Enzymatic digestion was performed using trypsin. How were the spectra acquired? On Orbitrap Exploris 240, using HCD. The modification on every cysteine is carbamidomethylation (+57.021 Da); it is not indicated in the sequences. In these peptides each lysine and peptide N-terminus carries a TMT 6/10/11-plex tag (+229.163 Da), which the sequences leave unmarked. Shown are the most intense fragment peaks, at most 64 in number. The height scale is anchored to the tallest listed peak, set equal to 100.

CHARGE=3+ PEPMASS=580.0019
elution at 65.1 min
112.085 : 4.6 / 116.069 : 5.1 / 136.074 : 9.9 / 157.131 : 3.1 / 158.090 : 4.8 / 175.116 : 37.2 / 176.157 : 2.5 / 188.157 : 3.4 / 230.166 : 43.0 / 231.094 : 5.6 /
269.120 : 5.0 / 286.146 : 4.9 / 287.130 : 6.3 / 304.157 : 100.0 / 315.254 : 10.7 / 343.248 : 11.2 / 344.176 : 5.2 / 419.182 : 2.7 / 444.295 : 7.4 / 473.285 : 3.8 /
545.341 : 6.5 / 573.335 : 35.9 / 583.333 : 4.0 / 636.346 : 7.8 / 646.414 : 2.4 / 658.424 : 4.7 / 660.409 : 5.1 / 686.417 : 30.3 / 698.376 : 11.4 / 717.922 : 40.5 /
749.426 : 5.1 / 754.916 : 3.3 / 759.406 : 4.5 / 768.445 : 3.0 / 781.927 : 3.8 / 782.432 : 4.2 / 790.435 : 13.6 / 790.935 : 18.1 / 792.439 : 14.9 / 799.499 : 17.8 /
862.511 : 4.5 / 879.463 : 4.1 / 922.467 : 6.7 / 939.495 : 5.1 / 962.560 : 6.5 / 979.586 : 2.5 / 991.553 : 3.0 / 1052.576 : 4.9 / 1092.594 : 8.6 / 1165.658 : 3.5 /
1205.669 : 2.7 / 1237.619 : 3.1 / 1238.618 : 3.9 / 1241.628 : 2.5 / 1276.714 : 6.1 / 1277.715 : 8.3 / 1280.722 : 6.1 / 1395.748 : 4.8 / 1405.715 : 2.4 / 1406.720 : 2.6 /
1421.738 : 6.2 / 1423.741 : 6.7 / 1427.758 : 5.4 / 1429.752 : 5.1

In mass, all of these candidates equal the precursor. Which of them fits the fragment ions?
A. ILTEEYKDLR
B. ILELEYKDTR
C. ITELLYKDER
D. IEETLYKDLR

(C)
The number of matched b and y ions is 6 for A, 4 for B, 17 for C and 4 for D.

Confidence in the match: high
Peak identities: 175.116 y1+; 304.157 y2+; 419.182 y3+; 939.495 y5+; 1052.576 y6+; 1165.658 y7+; 583.333 y7++; 1395.748 y9+; 698.376 y9++; 343.248 b1+; 444.295 b2+; 573.335 b3+; 686.417 b4+; 799.499 b5+; 962.560 b6+; 660.409 b7++; 717.922 b8++; 158.090 y1-NH3+; 286.146 y2-H2O+; 287.130 y2-NH3+; 759.406 y4-NH3+; 922.467 y5-NH3+; 315.254 a1+; 545.341 a3+; 658.424 a4+; 231.094 int(TE); 344.176 int(TEL); 473.285 int(KD); 636.346 int(YKD); 749.426 int(LYKD); 112.085 R-NH3 immonium; 136.074 Y immonium; 230.166 intact tag